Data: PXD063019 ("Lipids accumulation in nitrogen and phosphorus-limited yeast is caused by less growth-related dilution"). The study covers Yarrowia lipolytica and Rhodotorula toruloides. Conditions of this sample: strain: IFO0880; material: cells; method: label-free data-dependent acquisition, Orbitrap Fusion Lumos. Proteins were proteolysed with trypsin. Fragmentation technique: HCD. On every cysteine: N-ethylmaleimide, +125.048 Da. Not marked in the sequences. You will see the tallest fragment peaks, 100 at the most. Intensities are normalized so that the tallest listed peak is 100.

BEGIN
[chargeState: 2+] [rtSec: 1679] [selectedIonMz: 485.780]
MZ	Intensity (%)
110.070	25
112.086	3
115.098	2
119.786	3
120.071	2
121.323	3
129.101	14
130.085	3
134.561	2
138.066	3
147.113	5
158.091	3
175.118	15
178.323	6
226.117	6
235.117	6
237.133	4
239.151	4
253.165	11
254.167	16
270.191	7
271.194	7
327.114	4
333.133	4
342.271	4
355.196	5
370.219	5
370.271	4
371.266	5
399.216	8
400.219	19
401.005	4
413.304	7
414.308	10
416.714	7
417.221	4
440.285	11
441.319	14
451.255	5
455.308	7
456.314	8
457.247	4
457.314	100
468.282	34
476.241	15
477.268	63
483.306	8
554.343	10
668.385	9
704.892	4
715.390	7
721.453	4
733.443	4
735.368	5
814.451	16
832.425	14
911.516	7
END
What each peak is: 175.118 is y1 +R | 417.221 is y3 +NQ | 715.390 is y6 +NIA | 814.451 is y7 +V | 370.219 is b3 +RVN | 483.306 is b4 +I | 554.343 is b5 +A | 668.385 is b6 +N | 158.091 is y1-NH3 | 399.216 is y7-NH3++ | 239.151 is b2-NH3 | 455.308 is a4 | 477.268 is precursor-NH3++ | 112.086 is Imm-R-NH3
Best candidate: RVNIANQR (99%)
Modified residues: none
Elemental formula: C39H71N17O12
Calculated mass: 969.5468 Da
Explained intensity: 28%
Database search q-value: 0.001
Measured neutral mass: 969.545 Da
Specificity: one end was not made by the enzyme
Order not shown by the fragments: none